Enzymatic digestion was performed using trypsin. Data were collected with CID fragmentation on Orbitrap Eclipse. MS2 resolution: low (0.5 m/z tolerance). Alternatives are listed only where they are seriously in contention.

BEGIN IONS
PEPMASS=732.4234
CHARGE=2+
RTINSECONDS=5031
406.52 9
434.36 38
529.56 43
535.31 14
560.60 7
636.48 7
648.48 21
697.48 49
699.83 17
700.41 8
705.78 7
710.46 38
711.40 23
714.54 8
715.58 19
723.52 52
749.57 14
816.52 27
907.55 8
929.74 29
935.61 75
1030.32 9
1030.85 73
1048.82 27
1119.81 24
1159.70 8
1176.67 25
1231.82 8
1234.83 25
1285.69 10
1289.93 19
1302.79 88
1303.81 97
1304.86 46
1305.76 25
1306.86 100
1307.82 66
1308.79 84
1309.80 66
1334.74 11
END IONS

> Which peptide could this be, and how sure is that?
(tmtpro)-ETLTGELAGLR [0.99]

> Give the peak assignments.
529.56: y5, 715.58: y7, 816.52: y8, 929.74: y9, 1030.85: y10, 434.36: b1, 535.31: b2, 648.48: b3, 749.57: b4, 935.61: b6, 1048.82: b7, 1119.81: b8, 1176.67: b9, 1289.93: b10, 406.52: a1, 723.52: precursor-H2O²⁺

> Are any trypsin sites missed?
Zero missed sites.

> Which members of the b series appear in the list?
b1, b2, b3, b4, b6, b7, b8, b9 and b10.